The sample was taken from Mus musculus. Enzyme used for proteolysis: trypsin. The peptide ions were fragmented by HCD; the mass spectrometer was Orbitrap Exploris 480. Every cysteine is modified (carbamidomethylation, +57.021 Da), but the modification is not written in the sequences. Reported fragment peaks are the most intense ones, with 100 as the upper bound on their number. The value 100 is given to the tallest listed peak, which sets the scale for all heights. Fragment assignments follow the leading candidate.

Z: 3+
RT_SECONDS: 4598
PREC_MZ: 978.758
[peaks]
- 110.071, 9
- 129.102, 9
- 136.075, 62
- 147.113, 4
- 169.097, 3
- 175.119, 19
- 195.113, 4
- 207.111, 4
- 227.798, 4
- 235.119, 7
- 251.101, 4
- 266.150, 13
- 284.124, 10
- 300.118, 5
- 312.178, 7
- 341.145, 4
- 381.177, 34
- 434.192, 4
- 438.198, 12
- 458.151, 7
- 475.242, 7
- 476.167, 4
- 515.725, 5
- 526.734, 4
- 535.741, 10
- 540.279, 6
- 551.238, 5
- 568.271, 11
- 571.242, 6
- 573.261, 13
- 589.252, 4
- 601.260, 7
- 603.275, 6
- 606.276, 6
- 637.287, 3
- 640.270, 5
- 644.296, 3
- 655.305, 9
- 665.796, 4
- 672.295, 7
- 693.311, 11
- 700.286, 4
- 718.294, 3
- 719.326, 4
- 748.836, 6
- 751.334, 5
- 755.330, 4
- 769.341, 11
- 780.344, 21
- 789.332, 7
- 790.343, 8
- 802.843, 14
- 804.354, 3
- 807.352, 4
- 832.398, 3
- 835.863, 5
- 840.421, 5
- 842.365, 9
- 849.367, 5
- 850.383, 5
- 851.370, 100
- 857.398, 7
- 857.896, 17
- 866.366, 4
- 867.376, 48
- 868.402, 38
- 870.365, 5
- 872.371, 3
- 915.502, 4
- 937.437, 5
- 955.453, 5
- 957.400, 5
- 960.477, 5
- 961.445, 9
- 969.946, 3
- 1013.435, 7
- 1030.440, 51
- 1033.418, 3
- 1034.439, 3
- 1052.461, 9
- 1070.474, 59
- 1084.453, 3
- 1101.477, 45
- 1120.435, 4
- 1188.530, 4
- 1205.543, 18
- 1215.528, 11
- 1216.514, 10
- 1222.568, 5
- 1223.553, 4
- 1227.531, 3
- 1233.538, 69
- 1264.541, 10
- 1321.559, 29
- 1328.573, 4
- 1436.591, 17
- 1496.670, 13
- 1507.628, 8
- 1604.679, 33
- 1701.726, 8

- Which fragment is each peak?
  175.119 (y1 +R), 312.178 (y2 +H), 475.242 (y3 +Y), 606.276 (y4 +M), 693.311 (y5 +S), 780.344 (y6 +S), 867.376 (y7 +S), 434.192 (y7²⁺), 1030.440 (y8 +Y), 515.725 (y8²⁺), 1101.477 (y9 +A), 551.238 (y9²⁺), 1264.541 (y10 +Y), 1321.559 (y11 +G), 1436.591 (y12 +D), 1507.628 (y13 +A), 1604.679 (y14 +P), 802.843 (y14²⁺), 1701.726 (y15 +P), 851.370 (y15²⁺), 568.271 (b5), 655.305 (b6 +S), 769.341 (b7 +N), 955.453 (b9 +VS), 1070.474 (b10 +D), 535.741 (b10²⁺), 1233.538 (b11 +Y), 665.796 (b12²⁺ +P), 807.352 (b15²⁺ +PAD), 835.863 (b16²⁺ +G), 1034.439 (b19²⁺ +YAY), 589.252 (y4-NH3), 849.367 (y7-H2O), 1084.453 (y9-NH3), 842.365 (y15-H2O²⁺), 637.287 (b6-H2O), 751.334 (b7-H2O), 937.437 (b9-H2O), 1052.461 (b10-H2O), 526.734 (b10-H2O²⁺), 1215.528 (b11-H2O), 1216.514 (b11-NH3), 540.279 (a5), 1205.543 (a11), 169.097 (PA internal), 195.113 (PP internal), 251.101 (YS internal), 266.150 (PPA internal), 284.124 (PAD internal), 341.145 (PADG internal), 381.177 (PPAD internal), 438.198 (PPADG internal), 601.260 (PPADGY internal), 110.071 (imm(H)), 136.075 (imm(Y))

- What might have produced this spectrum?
  LSTEHSNVSDYPPADGYAYSSSMYHR 0.99

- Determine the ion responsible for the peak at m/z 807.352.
  The peak at m/z 807.352 is the ion b15²⁺, which here means the first 15 residues (LSTEHSNVSDYPPAD), charge 2+.

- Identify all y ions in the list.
  y1, y2, y3, y4, y5, y6, y7, y8, y9, y10, y11, y12, y13, y14 and y15.

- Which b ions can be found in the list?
  b5, b6, b7, b9, b10, b11, b12, b15, b16 and b19.